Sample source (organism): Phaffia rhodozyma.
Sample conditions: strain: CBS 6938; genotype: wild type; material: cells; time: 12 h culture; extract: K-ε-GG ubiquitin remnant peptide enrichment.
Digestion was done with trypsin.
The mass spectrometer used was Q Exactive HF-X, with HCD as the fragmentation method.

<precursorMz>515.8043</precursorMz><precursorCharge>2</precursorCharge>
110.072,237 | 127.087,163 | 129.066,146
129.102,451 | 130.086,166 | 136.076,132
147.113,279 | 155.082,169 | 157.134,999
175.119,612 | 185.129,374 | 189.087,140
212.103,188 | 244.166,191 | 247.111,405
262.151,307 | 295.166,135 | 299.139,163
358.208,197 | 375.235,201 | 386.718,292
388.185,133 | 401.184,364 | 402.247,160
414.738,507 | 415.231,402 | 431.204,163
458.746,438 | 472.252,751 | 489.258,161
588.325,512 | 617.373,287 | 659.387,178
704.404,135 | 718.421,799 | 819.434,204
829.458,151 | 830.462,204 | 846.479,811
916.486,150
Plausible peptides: {"ALQTK[GG]LSR": 0.99}
Modifications: a diglycine remnant of ubiquitin on K5; Calculated mass: 1029.5931 Da; Precursor mass error: +0.9 ppm; Intensity explained: 51%; Bond coverage: 6 of 7; From protein: T-snare (A0A0F7SH29); Protein positions: 103-110; Taxon: Phaffia rhodozyma; Neutral mass: 1029.594 Da; Residues whose order the peaks leave open: A1-L2
Peak assignments: 175.119 is y1; 262.151 is y2; 375.235 is y3; 617.373 is y4; 718.421 is y5; 846.479 is y6; 185.129 is b2; 358.208 is y3-NH3; 829.458 is y6-NH3; 414.738 is y6-H2O++; 415.231 is y6-NH3++; 157.134 is a2; 472.252 is internal QTK[GG]